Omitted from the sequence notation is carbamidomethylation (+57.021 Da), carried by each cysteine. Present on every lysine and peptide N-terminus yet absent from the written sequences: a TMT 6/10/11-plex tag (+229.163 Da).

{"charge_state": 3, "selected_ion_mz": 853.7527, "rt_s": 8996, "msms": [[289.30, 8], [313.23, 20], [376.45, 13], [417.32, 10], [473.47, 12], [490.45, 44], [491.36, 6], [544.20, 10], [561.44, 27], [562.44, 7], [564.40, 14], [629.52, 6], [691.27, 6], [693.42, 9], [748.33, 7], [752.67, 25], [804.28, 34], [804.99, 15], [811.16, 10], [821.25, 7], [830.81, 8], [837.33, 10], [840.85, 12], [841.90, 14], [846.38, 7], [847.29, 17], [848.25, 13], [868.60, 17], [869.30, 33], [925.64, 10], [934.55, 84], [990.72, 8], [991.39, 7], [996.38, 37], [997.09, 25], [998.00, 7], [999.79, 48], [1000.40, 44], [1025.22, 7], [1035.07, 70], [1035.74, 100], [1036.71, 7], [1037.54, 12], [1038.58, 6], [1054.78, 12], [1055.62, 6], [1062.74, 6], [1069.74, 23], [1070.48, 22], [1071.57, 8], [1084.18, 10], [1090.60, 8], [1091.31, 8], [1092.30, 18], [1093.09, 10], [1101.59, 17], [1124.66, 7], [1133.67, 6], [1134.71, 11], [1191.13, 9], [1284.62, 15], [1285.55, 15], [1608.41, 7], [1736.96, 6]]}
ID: TIDDFSESCPLLEMMANK
Match probability: 0.90
Modifications: only the fixed ones | Chemical formula: C104[13C]8H181N23[15N]2O36S3 | Calculated monoisotopic mass: 2558.2472 Da | Error: -4.3 ppm | Intensity explained: 43% | Cleavages seen: 11 of 17 | Taxon: Sparus aurata | Order not fixed by the main ion series: T1-E7
Fragment assignments: y1+ at 376.45, y2+ at 490.45, y3+ at 561.44, b7+ at 1037.54, b8+ at 1124.66, b9+ at 1284.62, b10++ at 691.27, b11++ at 748.33, b12++ at 804.28, b13+ at 1736.96, b13++ at 869.30, b14++ at 934.55, b15++ at 999.79, b16++ at 1035.74, y2-NH3+ at 473.47, y9-H2O++ at 629.52, b14-H2O++ at 925.64, y2+ iso1 at 491.36, y3+ iso1 at 562.44, b7+ iso1 at 1038.58

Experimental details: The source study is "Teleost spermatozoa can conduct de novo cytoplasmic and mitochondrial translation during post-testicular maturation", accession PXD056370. The sample derives from Sparus aurata. Cleavage enzyme: trypsin. Tandem mass spectra were obtained by CID. MS2 resolution: low (0.5 m/z tolerance).